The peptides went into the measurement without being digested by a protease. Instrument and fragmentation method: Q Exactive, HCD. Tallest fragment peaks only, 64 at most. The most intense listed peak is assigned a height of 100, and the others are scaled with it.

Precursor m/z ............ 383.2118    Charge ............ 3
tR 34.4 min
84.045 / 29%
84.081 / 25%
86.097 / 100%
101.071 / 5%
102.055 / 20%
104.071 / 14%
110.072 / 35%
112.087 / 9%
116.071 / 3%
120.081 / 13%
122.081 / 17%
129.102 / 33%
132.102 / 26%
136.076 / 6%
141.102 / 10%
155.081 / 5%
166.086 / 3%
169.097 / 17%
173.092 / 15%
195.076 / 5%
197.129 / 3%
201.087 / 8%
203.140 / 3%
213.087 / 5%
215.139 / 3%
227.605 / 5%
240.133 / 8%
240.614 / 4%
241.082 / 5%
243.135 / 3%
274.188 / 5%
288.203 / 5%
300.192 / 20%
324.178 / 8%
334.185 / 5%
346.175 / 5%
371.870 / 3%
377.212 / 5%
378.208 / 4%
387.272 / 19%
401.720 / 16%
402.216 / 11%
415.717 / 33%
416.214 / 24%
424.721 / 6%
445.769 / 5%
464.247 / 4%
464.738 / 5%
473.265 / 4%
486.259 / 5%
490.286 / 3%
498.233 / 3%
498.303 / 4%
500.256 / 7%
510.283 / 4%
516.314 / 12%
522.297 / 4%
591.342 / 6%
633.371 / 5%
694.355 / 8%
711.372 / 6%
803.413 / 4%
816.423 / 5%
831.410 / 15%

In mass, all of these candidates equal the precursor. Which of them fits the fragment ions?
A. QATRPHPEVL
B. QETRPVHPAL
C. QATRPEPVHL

B fits best. Per candidate, the matched b and y ions number 2 for A, 8 for B and 2 for C.

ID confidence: 0.99
Annotation:
m/z 84.045: immonium E-H2O
m/z 86.097: immonium L/I
m/z 101.071: a(1)
m/z 102.055: immonium E
m/z 110.072: immonium H
m/z 112.087: immonium R-NH3
m/z 132.102: y(1)
m/z 141.102: internal PA-CO
m/z 169.097: internal PA
m/z 197.129: internal PV
m/z 203.140: y(2)
m/z 241.082: b(2)-NH3
m/z 300.192: y(3)
m/z 334.185: internal PVH
m/z 377.212: parent-H2O+++
m/z 415.717: b(7)-H2O++
m/z 416.214: b(7)-NH3++
m/z 424.721: b(7)++
m/z 445.769: y(8)++
m/z 464.247: b(8)-H2O++
m/z 464.738: b(8)-NH3++
m/z 490.286: internal RPVH
m/z 498.233: b(4)-NH3
m/z 500.256: b(9)-NH3++
m/z 510.283: y(9)++
m/z 633.371: y(6)
m/z 694.355: b(6)-NH3
m/z 711.372: b(6)
m/z 831.410: b(7)-NH3